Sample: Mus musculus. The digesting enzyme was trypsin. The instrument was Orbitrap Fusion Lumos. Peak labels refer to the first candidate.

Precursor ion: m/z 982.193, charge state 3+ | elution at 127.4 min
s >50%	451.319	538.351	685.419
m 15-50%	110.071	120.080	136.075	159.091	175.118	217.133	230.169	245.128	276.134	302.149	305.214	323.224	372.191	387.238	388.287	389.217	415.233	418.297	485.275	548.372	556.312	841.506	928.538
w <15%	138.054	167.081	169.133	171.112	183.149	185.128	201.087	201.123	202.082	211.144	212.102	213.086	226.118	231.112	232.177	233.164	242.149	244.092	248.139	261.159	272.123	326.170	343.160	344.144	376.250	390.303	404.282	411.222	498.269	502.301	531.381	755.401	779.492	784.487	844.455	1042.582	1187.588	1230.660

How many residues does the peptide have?
Peptide length = 25 residues.

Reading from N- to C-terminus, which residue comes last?
Lysine, symbol K.

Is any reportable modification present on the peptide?
Yes. To be listed: a TMTpro tag on K25.

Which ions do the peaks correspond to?
y1 451.319 | y2 538.351 | y3 685.419 | y4 784.487 | y5 841.506 | y6 928.538 | y7 1042.582 | y9 1230.660 | b2 276.134 | b3 389.217 | b4 502.301 | b8 844.455 | b11 1187.588 | b3-NH3 372.191 | b4-NH3 485.275 | b5-NH3 556.312 | b7-H2O 755.401 | a2 248.139 | int GI 171.112 | int IP-CO 183.149 | int LA 185.128 | int AE 201.087 | int SN 202.082 | int IP 211.144 | int PF-CO 217.133 | int FL-CO 233.164 | int PF 245.128 | int FL 261.159 | int AAE 272.123 | int PFG 302.149 | int DIP 326.170 | int AAEA 343.160 | int IDD 344.144 | int IPFG 415.233 | immonium F 120.080 | whole tag 305.214

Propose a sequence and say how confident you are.
QFLLAAEAIDDIPFGITSNSGVFSK[TMTpro]
Confidence: 99%

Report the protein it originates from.
Protein disulfide-isomerase (P4hb, P09103), residues 173 to 197.

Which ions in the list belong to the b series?
b2, b3, b4, b8 and b11.